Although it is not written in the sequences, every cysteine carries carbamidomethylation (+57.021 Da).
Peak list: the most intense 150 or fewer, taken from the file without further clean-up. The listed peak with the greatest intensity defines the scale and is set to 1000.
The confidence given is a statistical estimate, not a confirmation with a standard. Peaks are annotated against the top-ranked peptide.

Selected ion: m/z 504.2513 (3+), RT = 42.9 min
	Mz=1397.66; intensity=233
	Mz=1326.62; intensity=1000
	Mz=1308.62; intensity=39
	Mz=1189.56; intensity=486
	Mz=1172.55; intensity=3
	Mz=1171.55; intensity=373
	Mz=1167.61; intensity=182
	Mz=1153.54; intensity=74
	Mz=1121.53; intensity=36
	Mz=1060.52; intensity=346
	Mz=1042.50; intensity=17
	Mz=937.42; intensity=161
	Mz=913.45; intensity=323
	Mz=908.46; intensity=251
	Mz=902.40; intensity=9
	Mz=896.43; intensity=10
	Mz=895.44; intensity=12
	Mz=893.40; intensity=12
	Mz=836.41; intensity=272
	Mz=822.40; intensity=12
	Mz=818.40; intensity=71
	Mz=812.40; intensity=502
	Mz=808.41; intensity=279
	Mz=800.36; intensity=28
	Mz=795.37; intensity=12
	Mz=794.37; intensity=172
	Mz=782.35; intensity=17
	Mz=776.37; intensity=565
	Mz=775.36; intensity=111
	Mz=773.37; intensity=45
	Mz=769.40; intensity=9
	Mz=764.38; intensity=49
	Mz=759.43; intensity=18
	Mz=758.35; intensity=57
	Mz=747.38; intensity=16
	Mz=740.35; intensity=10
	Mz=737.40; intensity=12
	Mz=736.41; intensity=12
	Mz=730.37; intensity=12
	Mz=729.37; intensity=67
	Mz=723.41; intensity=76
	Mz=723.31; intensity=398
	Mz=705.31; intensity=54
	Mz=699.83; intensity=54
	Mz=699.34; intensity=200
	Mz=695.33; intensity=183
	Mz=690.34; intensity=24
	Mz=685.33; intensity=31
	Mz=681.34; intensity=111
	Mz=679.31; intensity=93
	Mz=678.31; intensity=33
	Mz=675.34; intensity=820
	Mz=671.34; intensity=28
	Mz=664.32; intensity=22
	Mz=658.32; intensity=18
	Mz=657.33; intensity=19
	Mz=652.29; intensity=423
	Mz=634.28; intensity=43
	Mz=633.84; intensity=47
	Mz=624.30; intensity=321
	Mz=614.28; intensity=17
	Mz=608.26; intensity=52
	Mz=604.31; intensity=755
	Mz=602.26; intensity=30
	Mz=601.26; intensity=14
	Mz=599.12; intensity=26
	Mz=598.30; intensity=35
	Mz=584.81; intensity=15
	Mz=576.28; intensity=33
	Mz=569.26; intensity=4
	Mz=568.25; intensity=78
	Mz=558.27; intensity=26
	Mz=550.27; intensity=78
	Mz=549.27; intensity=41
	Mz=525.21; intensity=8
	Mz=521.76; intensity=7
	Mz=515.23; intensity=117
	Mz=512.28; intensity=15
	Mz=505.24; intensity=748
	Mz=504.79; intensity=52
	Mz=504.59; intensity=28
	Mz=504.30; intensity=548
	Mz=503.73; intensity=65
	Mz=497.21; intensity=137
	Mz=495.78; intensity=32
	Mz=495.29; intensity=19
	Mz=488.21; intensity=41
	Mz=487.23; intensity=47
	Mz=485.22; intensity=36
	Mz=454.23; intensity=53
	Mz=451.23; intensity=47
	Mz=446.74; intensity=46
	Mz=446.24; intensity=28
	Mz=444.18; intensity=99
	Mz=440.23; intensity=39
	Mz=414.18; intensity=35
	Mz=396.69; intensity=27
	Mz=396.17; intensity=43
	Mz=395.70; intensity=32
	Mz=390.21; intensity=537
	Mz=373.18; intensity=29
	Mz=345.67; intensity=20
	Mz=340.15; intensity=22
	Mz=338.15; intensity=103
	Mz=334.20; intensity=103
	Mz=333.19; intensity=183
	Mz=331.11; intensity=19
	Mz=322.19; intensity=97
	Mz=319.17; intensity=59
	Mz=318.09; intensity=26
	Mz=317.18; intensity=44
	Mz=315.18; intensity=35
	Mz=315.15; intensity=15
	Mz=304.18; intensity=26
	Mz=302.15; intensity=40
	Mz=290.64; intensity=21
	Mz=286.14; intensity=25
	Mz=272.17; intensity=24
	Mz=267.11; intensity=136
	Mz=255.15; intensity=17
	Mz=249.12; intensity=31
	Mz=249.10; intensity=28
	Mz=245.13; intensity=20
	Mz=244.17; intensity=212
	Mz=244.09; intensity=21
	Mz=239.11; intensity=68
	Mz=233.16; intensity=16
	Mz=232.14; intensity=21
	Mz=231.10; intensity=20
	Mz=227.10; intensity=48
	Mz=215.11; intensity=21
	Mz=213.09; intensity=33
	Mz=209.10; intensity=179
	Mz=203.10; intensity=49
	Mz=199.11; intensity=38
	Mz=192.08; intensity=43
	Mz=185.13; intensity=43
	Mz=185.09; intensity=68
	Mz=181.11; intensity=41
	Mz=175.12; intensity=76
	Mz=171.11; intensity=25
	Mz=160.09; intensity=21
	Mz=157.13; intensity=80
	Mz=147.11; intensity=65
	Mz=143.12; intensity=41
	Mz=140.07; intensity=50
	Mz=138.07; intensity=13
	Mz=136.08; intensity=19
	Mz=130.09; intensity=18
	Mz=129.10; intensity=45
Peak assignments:
ion	m/z
int(AV-28)	143.12
a2	157.13
int(AV)	171.11
y1	175.12
int(AH-28)	181.11
b2	185.13
int(AH)	209.10
y2-17	215.11
y2	232.14
int(TH)	239.11
int(HE-18)	249.10
int(FT)	249.12
int(HE)	267.11
int(AVD)	286.14
y3-17	302.15
b3-18	304.18
y3	319.17
b3	322.19
int(AHE)	338.15
y4-17	373.18
y4	390.21
int(HEF-18)	396.17
int(HEF)	414.18
b4	451.23
b8^2	454.23
int(AHEF)	485.22
y5-18	487.23
y5-17	488.21
int(HEFT)	515.23
y10-18^2	521.76
b5	598.30
y6	604.31
y7-18	657.33
y7-17	658.32
y7	675.34
b6-18	681.34
b6	699.34
a7	808.41
y8	812.40
b7-18	818.40
b7	836.41
y9-18	895.44
y9	913.45
y10-18	1042.50
y10	1060.52
b10	1121.53
y11-18	1171.55
y11-18+i	1172.55
y11	1189.56
y12-18	1308.62
y12	1326.62
y13	1397.66
Putative IDs:
- IAHEFTHAVDASGR, secure
Modified residues: none
Theoretical neutral mass: 1509.7324 Da
Share of listed intensity explained: 52%
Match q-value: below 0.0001
Order not fixed by the main ion series: V9-D10

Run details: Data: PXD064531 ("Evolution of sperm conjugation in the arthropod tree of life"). The sample: organism: Cuerna striata; material: spermatostyles (pooled from several males); extract: SDS-PAGE gel slice, in-gel tryptic digest; fraction: gel slice 2. Peptides were produced with trypsin as the protease. Instrument | Orbitrap Fusion Lumos.